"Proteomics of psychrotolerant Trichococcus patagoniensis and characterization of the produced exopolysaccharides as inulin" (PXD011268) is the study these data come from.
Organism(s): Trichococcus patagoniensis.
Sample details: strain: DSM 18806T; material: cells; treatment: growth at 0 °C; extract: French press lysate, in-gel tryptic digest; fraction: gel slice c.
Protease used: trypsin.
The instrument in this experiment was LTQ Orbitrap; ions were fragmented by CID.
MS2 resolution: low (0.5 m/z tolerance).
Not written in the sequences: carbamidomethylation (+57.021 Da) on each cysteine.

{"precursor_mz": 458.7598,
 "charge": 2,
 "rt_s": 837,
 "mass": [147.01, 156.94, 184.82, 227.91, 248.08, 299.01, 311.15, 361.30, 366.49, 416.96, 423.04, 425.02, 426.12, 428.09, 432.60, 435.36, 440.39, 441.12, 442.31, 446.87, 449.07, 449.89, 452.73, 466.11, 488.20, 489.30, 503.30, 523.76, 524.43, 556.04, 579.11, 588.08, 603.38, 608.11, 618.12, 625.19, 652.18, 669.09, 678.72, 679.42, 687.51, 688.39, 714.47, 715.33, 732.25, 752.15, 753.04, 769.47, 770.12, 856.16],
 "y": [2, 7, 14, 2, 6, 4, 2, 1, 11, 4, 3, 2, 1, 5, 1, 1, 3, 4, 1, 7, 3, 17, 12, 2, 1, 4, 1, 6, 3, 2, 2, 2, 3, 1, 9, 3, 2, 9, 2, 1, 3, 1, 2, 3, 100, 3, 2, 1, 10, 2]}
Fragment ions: 147.01 -> y1, 248.08 -> y2, 489.30 -> y4, 618.12 -> y5, 732.25 -> y6, 366.49 -> y6²⁺, 184.82 -> b2, 299.01 -> b3, 428.09 -> b4, 556.04 -> b5, 669.09 -> b6, 770.12 -> b7, 715.33 -> y6-NH3, 752.15 -> b7-H2O, 156.94 -> a2, 449.89 -> precursor-H2O²⁺
Possible peptides:
* AINEQLTK - confident
PTMs: none
Calculated monoisotopic mass: 915.5025 Da
Matched intensity: 70%
Backbone bonds with an ion: 6 of 7
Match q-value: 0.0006
Residues the ladder does not order: A1-I2